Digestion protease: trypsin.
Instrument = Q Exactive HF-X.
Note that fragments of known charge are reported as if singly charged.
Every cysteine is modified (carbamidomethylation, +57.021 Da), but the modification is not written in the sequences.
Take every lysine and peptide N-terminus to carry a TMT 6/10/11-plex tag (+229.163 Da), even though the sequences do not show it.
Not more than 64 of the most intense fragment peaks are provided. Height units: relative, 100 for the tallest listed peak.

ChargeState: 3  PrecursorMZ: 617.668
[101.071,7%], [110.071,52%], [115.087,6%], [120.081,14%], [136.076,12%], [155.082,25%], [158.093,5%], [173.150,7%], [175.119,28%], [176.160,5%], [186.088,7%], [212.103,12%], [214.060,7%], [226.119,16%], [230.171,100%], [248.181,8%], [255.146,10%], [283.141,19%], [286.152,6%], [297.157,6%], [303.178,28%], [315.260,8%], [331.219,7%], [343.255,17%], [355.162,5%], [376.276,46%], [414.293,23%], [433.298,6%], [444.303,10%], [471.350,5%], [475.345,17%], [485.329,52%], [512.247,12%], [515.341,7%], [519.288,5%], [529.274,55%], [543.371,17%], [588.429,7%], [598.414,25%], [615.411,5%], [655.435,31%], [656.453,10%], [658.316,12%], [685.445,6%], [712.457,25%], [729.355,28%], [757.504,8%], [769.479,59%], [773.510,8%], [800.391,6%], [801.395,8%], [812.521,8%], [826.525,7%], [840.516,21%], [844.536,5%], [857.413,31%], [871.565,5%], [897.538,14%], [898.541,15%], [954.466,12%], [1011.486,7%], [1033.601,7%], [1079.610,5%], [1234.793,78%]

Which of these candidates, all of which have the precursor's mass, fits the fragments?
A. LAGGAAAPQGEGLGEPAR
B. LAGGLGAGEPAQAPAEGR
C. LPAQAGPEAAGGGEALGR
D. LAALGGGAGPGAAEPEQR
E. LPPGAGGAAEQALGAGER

LAALGGGAGPGAAEPEQR, choice D.

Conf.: 99%
What each peak is: {"101.071": "Q immonium", "155.082": "internal-GP", "158.093": "y1-NH3+", "175.119": "y1+", "186.088": "internal-GGA", "212.103": "internal-GPG", "226.119": "internal-AGP", "230.171": "cleaved tag", "283.141": "internal-GAGP", "286.152": "y2-NH3+", "297.157": "internal-PGAA", "303.178": "y2+", "315.260": "a1+", "343.255": "b1+", "355.162": "internal-PEQ", "414.293": "b2+", "485.329": "b3+", "512.247": "y4-NH3+", "529.274": "y4+", "598.414": "b4+", "655.435": "b5+", "658.316": "y5+", "712.457": "b6+", "729.355": "y6+", "769.479": "b7+", "800.391": "y7+", "812.521": "a8+", "840.516": "b8+", "857.413": "y8+", "897.538": "b9+", "898.541": "b9+ isotope", "954.466": "y9+", "1011.486": "y10+", "1033.601": "b11-H2O+"}